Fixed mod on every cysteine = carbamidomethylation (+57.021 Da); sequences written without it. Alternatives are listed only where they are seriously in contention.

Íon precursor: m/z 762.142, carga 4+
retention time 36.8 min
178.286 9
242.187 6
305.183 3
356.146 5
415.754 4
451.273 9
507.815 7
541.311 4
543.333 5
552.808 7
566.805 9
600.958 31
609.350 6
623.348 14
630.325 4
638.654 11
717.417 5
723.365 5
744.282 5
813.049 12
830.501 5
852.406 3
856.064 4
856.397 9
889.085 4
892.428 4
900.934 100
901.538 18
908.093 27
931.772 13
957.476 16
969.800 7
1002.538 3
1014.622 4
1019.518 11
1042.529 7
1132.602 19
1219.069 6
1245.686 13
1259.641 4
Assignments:
305.18	y3
541.31	y5
1002.54	y9
1259.64	y12
630.33	y12^2
723.37	y13^2
852.41	y15^2
900.93	y16^2
600.96	y16^3
957.48	y17^2
638.65	y17^3
1042.53	y19^2
1019.52	b9
1132.60	b10
566.81	b10^2
1245.69	b11
623.35	b11^2
892.43	y16-17^2
356.15	internal PEE
Candidates, best first:
#1 VKNELSQYGILPEEWGGE[+14.0157]SQFVHVSAK (0.40)
#2 anything else (0.60)
Neutral mass: 3044.539 Da

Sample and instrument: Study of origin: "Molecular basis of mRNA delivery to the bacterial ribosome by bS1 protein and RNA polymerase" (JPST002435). Source species: Escherichia coli. Conditions of this sample: fraction: peptide SEC fraction 6. Proteins were cut into peptides with trypsin. Acquisition details: instrument Orbitrap Fusion Lumos, fragmentation HCD.